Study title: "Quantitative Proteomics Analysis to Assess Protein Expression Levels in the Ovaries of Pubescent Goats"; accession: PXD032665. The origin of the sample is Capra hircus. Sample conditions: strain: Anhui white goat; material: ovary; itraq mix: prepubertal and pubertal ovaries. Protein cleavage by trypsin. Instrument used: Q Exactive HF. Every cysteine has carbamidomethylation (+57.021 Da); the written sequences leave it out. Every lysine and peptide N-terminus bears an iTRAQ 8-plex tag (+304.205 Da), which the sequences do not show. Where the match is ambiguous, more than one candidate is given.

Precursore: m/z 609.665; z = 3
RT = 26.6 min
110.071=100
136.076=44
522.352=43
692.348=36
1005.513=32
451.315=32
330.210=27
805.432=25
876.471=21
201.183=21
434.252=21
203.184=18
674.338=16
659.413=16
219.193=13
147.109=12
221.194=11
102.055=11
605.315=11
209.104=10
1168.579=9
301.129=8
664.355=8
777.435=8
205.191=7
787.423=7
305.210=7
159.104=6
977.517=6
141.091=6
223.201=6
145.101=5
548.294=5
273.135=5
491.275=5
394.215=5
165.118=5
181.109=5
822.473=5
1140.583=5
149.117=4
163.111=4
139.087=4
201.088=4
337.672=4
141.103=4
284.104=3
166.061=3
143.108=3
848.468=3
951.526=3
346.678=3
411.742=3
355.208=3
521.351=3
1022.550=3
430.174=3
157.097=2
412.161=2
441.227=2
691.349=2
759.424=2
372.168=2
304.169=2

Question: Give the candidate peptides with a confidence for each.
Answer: EGGGSLAEYHAK (confident, 99%)

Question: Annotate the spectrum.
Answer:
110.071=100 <immonium H>
136.076=44 <immonium Y>
522.352=43 <y2>
692.348=36 <b5>
1005.513=32 <b8>
451.315=32 <y1>
330.210=27 <y3++>
805.432=25 <b6>
876.471=21 <b7>
201.183=21 <?>
434.252=21 <b1>
203.184=18 <?>
674.338=16 <b5-H2O>
659.413=16 <y3>
219.193=13 <?>
147.109=12 <?>
221.194=11 <?>
102.055=11 <immonium E>
605.315=11 <b4>
209.104=10 <HA internal>
1168.579=9 <b9>
301.129=8 <YH internal>
664.355=8 <a5>
777.435=8 <a6>
205.191=7 <?>
787.423=7 <b6-H2O>
305.210=7 <tag ion>
159.104=6 <?>
977.517=6 <a8>
141.091=6 <?>
223.201=6 <?>
145.101=5 <?>
548.294=5 <b3>
273.135=5 <YH-CO internal>
491.275=5 <b2>
394.215=5 <?>
165.118=5 <?>
181.109=5 <HA-CO internal>
822.473=5 <y4>
1140.583=5 <a9>
149.117=4 <?>
163.111=4 <?>
139.087=4 <?>
201.088=4 <AE internal>
337.672=4 <?>
141.103=4 <?>
284.104=3 <?>
166.061=3 <?>
143.108=3 <?>
848.468=3 <a7>
951.526=3 <y5>
346.678=3 <?>
411.742=3 <y4++>
355.208=3 <?>
521.351=3 <?>
1022.550=3 <y6>
430.174=3 <?>
157.097=2 <?>
412.161=2 <?>
441.227=2 <?>
691.349=2 <?>
759.424=2 <?>
372.168=2 <?>
304.169=2 <?>